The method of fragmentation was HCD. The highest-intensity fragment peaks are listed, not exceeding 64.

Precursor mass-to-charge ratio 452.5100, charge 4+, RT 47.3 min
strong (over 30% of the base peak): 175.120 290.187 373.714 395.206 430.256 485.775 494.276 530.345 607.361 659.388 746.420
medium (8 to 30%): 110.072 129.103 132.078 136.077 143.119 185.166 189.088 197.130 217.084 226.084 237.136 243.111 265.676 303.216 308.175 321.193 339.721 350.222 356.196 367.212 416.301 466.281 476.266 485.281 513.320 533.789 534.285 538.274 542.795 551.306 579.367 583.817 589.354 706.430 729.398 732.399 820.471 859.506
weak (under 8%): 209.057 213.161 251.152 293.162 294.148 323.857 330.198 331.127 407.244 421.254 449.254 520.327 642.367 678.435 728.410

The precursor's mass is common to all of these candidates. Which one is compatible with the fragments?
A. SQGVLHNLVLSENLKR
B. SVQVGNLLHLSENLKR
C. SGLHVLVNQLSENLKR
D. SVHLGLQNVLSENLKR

Selected: C, SGLHVLVNQLSENLKR. The counts of b and y ions that match are 12 for A, 11 for B, 17 for C and 13 for D.

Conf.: 90%
Fragment annotation: 175.120 y1 +R | 303.216 y2 +K | 416.301 y3 +L | 530.345 y4 +N | 265.676 y4 2+ | 659.388 y5 +E | 330.198 y5 2+ | 746.420 y6 +S | 373.714 y6 2+ | 859.506 y7 +L | 430.256 y7 2+ | 551.306 y9 2+ +NQ | 395.206 b4 | 494.276 b5 +V | 607.361 b6 +L | 706.430 b7 +V | 820.471 b8 +N | 513.320 y4-NH3 | 642.367 y5-NH3 | 321.193 y5-H2O 2+ | 728.410 y6-H2O | 729.398 y6-NH3 | 421.254 y7-H2O 2+ | 485.281 y8-H2O 2+ | 485.775 y8-NH3 2+ | 542.795 y9-NH3 2+ | 476.266 b5-H2O | 589.354 b6-H2O | 367.212 a4 | 466.281 a5 | 579.367 a6 | 678.435 a7 | 185.166 internal-VL-CO | 189.088 internal-SE-CO | 213.161 internal-VL | 217.084 internal-SE | 237.136 internal-HV | 243.111 internal-NQ | 251.152 internal-LH | 308.175 internal-GLH | 331.127 internal-SEN | 350.222 internal-LHV | 356.196 internal-NQL | 407.244 internal-GLHV | 110.072 H immonium